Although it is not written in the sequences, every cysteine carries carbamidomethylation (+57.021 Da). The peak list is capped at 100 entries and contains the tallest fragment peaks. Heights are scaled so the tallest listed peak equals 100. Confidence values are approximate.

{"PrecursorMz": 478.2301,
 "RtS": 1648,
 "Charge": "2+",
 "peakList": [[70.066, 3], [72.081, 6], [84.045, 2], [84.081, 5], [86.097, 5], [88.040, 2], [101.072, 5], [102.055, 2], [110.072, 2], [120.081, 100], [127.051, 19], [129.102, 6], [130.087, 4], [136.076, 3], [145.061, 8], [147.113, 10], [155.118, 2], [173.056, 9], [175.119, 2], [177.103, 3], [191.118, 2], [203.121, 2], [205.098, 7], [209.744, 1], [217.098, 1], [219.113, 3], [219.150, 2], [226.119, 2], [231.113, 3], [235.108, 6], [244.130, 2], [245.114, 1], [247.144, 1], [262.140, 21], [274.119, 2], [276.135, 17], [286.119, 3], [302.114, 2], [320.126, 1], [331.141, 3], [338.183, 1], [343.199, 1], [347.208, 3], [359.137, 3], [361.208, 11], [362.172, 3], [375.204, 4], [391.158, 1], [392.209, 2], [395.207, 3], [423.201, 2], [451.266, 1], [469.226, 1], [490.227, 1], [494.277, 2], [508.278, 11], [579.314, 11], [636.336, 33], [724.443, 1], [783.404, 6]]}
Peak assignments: imm V (72.081), imm K-NH3 (84.081), imm D (88.040), imm F (120.081), y1-H2O (129.102), y1-NH3 (130.087), a2 (145.061), y1 (147.113), b2 (173.056), int. FG-CO (177.103), int. AF-CO (191.118), int. FG (205.098), int. AF (219.113), int. FV-CO (219.150), y2-H2O (244.130), y2-NH3 (245.114), int. FV (247.144), y2 (262.140), int. FGA (276.135), b3-H2O (302.114), b3 (320.126), y3-H2O (343.199), b4-H2O (359.137), y3 (361.208), int. FVD (362.172), int. GAFV (375.204), y7^2+ (392.209), int. FGAF (423.201), prec-H2O^2+ (469.226), y4 (508.278), y5 (579.314), y6 (636.336), y7 (783.404)
Hits:
- GDFGAFVDK, probability 99%
Mods: none; Calculated monoisotopic mass: 954.4447 Da; Explained intensity: 79%; Bond coverage: 7 of 8; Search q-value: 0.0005; Precursor neutral mass: 954.446 Da; Order not fixed by the main ion series: G1-D2

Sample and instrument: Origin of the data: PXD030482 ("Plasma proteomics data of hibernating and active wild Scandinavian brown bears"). The sample derives from Ursus arctos arctos. EDTA plasma denatured with deoxycholate, reduced, alkylated, 50K MWCO filtration, permeate trypsin digested, StageTip desalted; nanoLC (C18, 60 min gradient) Q Exactive HF, data-dependent top-20 HCD, positive mode. The sample: material: blood plasma (EDTA); extract: 50K MWCO filter permeate. Proteins were subjected to digestion with trypsin. Measured on Q Exactive HF (HCD).